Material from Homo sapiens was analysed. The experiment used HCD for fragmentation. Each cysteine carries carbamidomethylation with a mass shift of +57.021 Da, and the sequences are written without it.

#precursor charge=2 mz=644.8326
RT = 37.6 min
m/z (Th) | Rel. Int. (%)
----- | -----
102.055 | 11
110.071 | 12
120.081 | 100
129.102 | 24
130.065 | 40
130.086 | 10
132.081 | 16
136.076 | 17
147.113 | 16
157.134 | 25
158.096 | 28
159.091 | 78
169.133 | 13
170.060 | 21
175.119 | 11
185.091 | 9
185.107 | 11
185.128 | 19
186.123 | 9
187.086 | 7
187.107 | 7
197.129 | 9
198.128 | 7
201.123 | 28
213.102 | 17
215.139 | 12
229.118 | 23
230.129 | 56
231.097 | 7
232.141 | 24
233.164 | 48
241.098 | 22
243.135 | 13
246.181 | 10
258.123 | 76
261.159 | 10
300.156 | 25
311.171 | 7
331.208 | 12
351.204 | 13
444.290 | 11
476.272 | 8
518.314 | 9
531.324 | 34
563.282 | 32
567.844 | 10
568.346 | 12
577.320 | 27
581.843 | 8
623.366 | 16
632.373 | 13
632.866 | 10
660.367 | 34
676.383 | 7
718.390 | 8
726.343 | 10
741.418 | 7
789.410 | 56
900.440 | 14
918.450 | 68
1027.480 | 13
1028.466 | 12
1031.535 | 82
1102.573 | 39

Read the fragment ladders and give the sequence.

Precursor record: m/z 644.8326 | charge 2+ | neutral mass 1287.651 Da.

y series, read from the C-terminus, beginning at water plus a proton (19.018):
y1 175.119: +156.101 = R
y2 232.141: +57.022 = G
y3 331.208: +99.067 = V
y4 444.290: +113.082 = L/I
y5 531.324: +87.034 = S
y6 660.367: +129.043 = E
y7 789.410: +129.043 = E
y8 918.450: +129.040 = E
y9 1031.535: +113.085 = L/I
y10 1102.573: +71.038 = A
Step from the final y ion to the whole peptide (MH+): 186.08 = W

Match = WALEEESLVGR, mass (calc.) = 1287.646 Da. Telling L from I takes more than these masses.

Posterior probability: 0.99
Ion assignments:
- Imm-E, 102.055
- internal-AL-CO, 157.134
- Imm-W, 159.091
- y1, 175.119
- internal-AL, 185.128
- internal-SL, 201.123
- internal-LE-CO, 215.139
- a2, 230.129
- y2, 232.141
- internal-LE, 243.135
- b2, 258.123
- y3, 331.208
- y4, 444.290
- y5, 531.324
- y6, 660.367
- y7, 789.410
- y8-H2O, 900.440
- y8, 918.450
- y9, 1031.535
- y10, 1102.573